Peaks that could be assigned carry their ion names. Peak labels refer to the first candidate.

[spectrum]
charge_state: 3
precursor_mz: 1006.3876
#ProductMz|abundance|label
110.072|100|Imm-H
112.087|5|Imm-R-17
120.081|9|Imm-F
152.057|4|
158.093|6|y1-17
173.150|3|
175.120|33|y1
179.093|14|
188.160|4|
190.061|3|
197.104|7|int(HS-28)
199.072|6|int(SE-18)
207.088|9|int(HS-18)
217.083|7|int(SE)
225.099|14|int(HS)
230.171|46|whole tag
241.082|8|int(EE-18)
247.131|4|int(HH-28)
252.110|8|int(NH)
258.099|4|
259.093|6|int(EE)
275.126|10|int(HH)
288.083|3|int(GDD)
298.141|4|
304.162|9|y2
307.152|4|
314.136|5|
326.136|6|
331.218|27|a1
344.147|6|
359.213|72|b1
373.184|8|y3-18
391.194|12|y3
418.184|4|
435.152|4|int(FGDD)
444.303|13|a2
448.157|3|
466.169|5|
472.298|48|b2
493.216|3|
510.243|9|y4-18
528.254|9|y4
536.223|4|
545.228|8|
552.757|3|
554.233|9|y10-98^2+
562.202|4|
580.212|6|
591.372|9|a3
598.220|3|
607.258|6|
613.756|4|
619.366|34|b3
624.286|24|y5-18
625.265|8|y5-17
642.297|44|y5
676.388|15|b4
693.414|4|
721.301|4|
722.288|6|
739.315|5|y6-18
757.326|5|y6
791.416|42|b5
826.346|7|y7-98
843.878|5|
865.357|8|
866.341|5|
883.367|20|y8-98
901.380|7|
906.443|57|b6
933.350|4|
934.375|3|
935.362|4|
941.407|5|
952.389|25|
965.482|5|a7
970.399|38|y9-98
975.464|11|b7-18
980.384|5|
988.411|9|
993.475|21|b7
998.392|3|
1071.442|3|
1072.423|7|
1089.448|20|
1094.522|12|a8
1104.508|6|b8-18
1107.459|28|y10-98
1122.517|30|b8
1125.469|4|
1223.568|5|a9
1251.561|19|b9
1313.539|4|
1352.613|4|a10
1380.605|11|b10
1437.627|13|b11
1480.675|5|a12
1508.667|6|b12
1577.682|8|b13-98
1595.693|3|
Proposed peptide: [TMT6plex]-ELFGDDSEEEGAS[Phospho]HHSGS[Phospho]DNHSER
How sure: 65%
Close rivals: [TMT6plex]-ELFGDDSEEEGAS[Phospho]HHS[Phospho]GSDNHSER, probability 30%
These differ only in where the modification sits.
Source protein: RNA polymerase-associated protein LEO1 (Leo1, Q5XJE5)
Position in protein: 60-83
Precursor neutral mass: 3016.141 Da

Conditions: Sampled organism(s): Mus musculus. Sample details: strain: C57BL/6J; material: pancreatic islets.